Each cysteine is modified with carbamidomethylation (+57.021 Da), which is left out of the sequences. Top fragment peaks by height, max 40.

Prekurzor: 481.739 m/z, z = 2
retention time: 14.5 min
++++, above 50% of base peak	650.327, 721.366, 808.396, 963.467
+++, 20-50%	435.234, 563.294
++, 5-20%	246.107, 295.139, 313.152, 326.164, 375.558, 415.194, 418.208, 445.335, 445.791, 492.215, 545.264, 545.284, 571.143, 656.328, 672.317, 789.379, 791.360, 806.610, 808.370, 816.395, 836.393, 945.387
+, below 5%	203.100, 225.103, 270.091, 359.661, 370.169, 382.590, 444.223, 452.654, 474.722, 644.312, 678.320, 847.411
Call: GPSASQPYR [near certain]
Mods: none
Chemical formula: C41H63N13O14
Monoisotopic mass: 961.4617 Da
Bond coverage: 5 of 8
Organism: Caulobacter vibrioides
Observed mass: 961.463 Da
Peaks accounted for: 435.234 y3; 563.294 y4; 650.327 y5; 721.366 y6; 808.396 y7; 313.152 b4; 418.208 y3-17; 545.284 y4-18; 444.223 y8-18^2; 295.139 b4-18; 246.107 int SAS

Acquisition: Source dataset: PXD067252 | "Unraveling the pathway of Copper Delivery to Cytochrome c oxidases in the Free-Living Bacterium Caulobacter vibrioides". Biological source: Caulobacter vibrioides NA1000. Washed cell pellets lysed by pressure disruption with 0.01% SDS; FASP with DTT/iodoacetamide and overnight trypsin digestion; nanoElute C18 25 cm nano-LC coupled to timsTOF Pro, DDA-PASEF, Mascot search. Sample details: strain: NA1000; material: whole cells. Protease used: trypsin. Spectra from timsTOF Pro.